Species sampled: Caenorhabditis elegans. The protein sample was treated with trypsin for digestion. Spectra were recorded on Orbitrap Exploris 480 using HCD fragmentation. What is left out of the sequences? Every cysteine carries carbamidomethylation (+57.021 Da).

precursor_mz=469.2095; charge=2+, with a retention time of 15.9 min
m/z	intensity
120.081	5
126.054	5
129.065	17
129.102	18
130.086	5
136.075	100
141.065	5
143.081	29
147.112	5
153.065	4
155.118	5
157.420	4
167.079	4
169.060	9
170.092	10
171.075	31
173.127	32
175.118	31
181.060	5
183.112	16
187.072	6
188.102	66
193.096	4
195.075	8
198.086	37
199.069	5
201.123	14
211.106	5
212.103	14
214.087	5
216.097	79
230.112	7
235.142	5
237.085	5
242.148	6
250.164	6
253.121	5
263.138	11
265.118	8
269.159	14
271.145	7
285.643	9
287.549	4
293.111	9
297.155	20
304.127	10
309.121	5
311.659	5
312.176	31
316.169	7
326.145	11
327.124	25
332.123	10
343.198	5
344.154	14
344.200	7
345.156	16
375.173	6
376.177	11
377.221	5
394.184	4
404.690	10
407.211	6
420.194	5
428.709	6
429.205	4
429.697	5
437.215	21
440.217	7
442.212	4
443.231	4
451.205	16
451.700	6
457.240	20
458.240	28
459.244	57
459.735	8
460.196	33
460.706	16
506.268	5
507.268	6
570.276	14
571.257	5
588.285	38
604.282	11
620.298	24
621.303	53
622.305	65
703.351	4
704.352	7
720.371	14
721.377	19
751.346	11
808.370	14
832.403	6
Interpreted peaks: 175.118 [y1 +R]; 312.176 [y2 +H]; 459.244 [y3 +F]; 588.285 [y4 +E]; 751.346 [y5 +Y]; 376.177 [y5^2+]; 808.370 [y6 +G]; 404.690 [y6^2+]; 187.072 [b2 +EG]; 570.276 [y4-18]; 571.257 [y4-17]; 285.643 [y4-18^2+]; 169.060 [b2-18]; 332.123 [b3-18]; 120.081 [imm. F]; 136.075 [imm. Y]
Shortlist:
* EGYEFHR | very high, 99%
Modifications: none | Chemical formula: C42H56N12O13 | Theoretical neutral mass: 936.4090 Da | Mass error: -4.8 ppm | Intensity explained: 25% | Protein: Actin (arp-1, Q9NA98) | Protein positions: 200-206 | Organism: Caenorhabditis elegans | Observed mass: 936.404 Da